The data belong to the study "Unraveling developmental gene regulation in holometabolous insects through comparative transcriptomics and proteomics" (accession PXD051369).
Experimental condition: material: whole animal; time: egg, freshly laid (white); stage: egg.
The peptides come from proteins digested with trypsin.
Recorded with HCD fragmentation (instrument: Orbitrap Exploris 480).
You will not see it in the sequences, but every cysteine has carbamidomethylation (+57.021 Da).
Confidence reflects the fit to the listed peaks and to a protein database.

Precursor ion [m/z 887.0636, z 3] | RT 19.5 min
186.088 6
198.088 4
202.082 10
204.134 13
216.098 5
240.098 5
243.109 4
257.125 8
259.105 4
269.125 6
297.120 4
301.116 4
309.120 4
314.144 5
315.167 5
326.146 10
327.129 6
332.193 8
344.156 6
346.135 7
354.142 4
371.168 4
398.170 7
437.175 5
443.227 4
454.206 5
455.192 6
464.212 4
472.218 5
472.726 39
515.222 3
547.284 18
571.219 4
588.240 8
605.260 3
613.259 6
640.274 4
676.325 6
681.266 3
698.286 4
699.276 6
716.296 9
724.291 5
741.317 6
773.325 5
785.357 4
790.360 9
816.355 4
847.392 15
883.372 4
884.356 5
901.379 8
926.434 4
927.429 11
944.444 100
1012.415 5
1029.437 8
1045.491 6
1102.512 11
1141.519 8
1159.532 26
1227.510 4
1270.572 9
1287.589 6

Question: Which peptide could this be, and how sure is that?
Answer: NSGSGGQQGQQGGTQQGGTPGNESQQGK
Assignment confidence: very high
Alternatives: none

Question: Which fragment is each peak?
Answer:
186.088,int. GQ
198.088,int. SQ-H2O
202.082,b(2)
204.134,y(2)
216.098,int. SQ
243.109,int. GGQ
257.125,int. QQ
259.105,b(3)
269.125,int. PGN
301.116,int. GNE
314.144,int. GQQ
315.167,y(3)-NH3
326.146,int. SQQ-H2O
332.193,y(3)
344.156,int. SQQ
346.135,b(4)
371.168,int. GGQQ
398.170,int. PGNE
443.227,y(4)-NH3
464.212,y(9)-NH3++
472.726,y(9)++
547.284,y(5)
588.240,b(7)
613.259,int. PGNESQ
676.325,y(6)
698.286,b(8)-H2O
699.276,b(8)-NH3
716.296,b(8)
773.325,b(9)
790.360,y(7)
847.392,y(8)
883.372,b(10)-H2O
884.356,b(10)-NH3
901.379,b(10)
926.434,y(9)-H2O
944.444,y(9)
1012.415,b(11)-NH3
1029.437,b(11)
1045.491,y(10)
1102.512,y(11)
1141.519,y(12)-H2O
1159.532,y(12)
1227.510,b(14)-NH3
1270.572,y(13)-NH3
1287.589,y(13)